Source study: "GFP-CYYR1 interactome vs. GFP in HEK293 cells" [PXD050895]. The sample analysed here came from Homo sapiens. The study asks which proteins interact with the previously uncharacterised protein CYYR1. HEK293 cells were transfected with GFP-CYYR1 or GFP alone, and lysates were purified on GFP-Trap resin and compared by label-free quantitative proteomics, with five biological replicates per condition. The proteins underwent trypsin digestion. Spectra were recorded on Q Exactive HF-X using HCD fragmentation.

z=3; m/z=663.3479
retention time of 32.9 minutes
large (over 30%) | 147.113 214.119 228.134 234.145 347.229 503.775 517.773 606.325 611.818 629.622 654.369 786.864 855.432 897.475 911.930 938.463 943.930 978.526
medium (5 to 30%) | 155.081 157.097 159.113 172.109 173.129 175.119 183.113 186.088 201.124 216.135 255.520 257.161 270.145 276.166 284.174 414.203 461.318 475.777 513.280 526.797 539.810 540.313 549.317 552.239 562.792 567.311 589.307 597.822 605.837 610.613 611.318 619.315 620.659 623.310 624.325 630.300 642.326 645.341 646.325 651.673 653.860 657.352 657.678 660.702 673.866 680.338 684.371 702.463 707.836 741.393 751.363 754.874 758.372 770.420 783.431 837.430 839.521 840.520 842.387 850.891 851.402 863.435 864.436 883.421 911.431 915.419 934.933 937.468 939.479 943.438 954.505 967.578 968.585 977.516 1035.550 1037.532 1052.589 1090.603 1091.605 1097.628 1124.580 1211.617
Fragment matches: 147.113 (y(1) +K), 284.174 (y(2) +H), 513.280 (y(5) +GAT), 642.326 (y(6) +E), 741.393 (y(7) +V), 855.432 (y(8) +N), 954.505 (y(9) +V), 684.371 (b(6)), 783.431 (b(7) +V), 897.475 (b(8) +N), 517.773 (b(9)++ +H), 567.311 (b(10)++ +V), 624.325 (b(11)++ +N), 673.866 (b(12)++ +V), 837.430 (y(8)-H2O), 937.468 (y(9)-NH3), 758.372 (b(14)-NH3++), 657.352 (parent-H2O+++), 657.678 (parent-NH3+++)
Putative peptide: GDRILEVNHVNVEGATHK
Probability correct: 99%
Modified residues: none
Elemental formula: C84H138N28O28
Error: -0.8 ppm
Intensity explained: 22%
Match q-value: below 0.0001
Organism: Homo sapiens